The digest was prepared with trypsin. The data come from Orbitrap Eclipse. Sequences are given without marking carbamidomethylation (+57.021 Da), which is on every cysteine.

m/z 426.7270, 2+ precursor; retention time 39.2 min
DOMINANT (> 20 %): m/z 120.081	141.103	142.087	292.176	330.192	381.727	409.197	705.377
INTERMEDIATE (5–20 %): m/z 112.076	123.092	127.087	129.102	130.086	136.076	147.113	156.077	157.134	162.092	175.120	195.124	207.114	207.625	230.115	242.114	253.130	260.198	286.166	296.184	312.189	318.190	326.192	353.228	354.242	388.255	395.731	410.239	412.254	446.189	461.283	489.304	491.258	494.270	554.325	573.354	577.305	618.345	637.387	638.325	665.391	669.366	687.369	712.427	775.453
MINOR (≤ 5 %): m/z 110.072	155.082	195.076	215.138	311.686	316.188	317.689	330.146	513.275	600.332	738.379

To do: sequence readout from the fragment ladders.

The precursor's neutral mass is 851.439 Da, given m/z 426.7270 and charge 2+.

y series, reading in from the C-terminus, initial value water plus a proton (19.018):
y1 147.113: +128.095 = K
y2 260.198: +113.085 = L/I
y(n) 388.255: +128.057 = maybe Q, or A + G; order not shown
y(n) 489.304: +101.049 = T
y(n) 618.345: +129.041 = E
y(n) 705.377: +87.032 = S
Gap between the last y ion and the whole peptide (MH+): 147.07 = F

Together the steps give FSET[gap 128.057]LK, with each open stretch written as its mass. Mass does not tell L from I, so L stands for either.

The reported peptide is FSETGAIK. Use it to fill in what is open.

- GA: calculated 128.059, observed 128.057
The whole peptide comes to 851.439 Da, against 851.439 measured.

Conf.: confident, 99%
Ion assignments: y1+ at 147.113 | y2+ at 260.198 | y4+ at 388.255 | y5+ at 489.304 | y6+ at 618.345 | y7+ at 705.377 | y1-H2O+ at 129.102 | y1-NH3+ at 130.086 | y6-H2O+ at 600.332 | y7-H2O+ at 687.369 | a2+ at 207.114 | int TGA at 230.115 | immonium F at 120.081